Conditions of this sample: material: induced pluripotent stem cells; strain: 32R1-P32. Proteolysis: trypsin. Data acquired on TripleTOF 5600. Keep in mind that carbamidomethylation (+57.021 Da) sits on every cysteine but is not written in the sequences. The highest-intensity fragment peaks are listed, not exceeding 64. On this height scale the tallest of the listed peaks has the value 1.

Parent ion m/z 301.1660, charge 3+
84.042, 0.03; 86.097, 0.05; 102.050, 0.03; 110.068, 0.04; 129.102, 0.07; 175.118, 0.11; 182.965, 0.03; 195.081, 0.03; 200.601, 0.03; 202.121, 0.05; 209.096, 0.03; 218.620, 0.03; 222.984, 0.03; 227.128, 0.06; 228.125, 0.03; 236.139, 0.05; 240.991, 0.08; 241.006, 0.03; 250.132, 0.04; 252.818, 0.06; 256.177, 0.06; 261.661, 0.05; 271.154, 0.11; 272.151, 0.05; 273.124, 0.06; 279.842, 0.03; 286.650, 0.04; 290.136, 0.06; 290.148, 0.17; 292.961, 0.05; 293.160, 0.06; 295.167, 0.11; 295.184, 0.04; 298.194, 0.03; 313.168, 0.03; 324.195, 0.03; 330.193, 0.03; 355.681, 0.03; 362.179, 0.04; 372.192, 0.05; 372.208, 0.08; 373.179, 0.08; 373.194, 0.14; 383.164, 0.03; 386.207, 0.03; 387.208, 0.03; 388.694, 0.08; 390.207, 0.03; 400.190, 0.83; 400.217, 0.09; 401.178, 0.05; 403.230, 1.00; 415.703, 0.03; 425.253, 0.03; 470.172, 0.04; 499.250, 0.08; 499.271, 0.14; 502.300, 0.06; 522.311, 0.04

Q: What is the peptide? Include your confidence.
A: RNEVLDR - confident

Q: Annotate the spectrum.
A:
- 175.118: y_1
- 290.148: y_2
- 403.230: y_3
- 202.121: y_3^2+
- 502.300: y_4
- 373.194: y_6^2+
- 271.154: b_2
- 400.190: b_3
- 200.601: b_3^2+
- 499.271: b_4
- 250.132: b_4^2+
- 273.124: y_2-NH3
- 386.207: y_3-NH3
- 383.164: b_3-NH3
- 355.681: b_6-NH3^2+
- 372.192: a_3
- 295.167: precursor-H2O^3+
- 86.097: imm(L/I)

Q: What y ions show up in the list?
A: y1, y2, y3, y4 and y6.

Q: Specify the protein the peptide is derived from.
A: Spectrin alpha chain, non-erythrocytic 1 (SPTAN1, Q13813), residues 1526 to 1532.

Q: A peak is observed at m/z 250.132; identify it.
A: m/z 250.132 is due to b_4^2+, that is, the first 4 residues (RNEV), charge 2+.